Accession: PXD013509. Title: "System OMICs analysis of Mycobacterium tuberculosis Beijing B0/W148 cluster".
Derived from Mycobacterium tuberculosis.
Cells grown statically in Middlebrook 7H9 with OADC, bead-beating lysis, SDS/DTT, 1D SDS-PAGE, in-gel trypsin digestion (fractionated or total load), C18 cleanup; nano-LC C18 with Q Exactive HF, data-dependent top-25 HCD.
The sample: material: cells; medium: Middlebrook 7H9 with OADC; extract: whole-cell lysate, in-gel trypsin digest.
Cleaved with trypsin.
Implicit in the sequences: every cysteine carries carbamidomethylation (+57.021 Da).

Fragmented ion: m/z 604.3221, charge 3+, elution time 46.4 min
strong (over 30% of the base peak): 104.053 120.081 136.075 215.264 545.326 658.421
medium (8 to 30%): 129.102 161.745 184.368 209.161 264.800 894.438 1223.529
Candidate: KQFGYGNVMQIPTVTK [low]
Observed mass: 1809.944 Da
Fragment annotation:
imm. M: 104.053
imm. F: 120.081
y1-H2O: 129.102
imm. Y: 136.075
y5: 545.326
y6: 658.421
b8: 894.438